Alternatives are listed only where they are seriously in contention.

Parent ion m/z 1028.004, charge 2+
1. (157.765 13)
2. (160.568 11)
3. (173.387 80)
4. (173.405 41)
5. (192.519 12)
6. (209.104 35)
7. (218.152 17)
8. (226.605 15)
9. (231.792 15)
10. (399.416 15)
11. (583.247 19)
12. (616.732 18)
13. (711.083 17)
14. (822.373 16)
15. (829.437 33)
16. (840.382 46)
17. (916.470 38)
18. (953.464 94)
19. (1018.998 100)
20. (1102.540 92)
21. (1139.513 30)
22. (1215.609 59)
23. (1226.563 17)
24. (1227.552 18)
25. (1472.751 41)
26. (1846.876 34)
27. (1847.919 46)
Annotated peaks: 218.152 -> y2 +AK | 829.437 -> y9 | 916.470 -> y10 +S | 1102.540 -> y12 +GE | 1215.609 -> y13 +I | 1472.751 -> y16 +GTV | 1846.876 -> y20 | 209.104 -> b2 +HA | 583.247 -> b6 | 840.382 -> b9 +GTV | 953.464 -> b10 +I | 1139.513 -> b12 +GE | 1226.563 -> b13 +S | 822.373 -> b9-H2O | 1018.998 -> precursor-H2O²⁺
Plausible peptides:
#1 HASASQ[Deamidated]GTVIGESPAAGQ[Deamidated]SVAK - 0.85
PTMs: deamidation on Q6 and deamidation on Q18
Molecular formula: C85H139N25O34
Calculated monoisotopic mass: 2053.9916 Da
Bonds covered: 7 of 21
Protein's organism: Ferrimicrobium acidiphilum
Observed mass: 2053.993 Da
Residues whose order the peaks leave open: H1-A2, S3-Q6, G7-V9, G11-E12, P14-V20, A21-K22

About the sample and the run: Organism(s): Ferrimicrobium acidiphilum DSM 19497. Sample details: run type: fraction series; strain: DSM 19497; material: cells; fraction: basic reverse phase fraction 03. Proteins were subjected to digestion with trypsin. Instrument used: Orbitrap Fusion. Fragmentation used: HCD.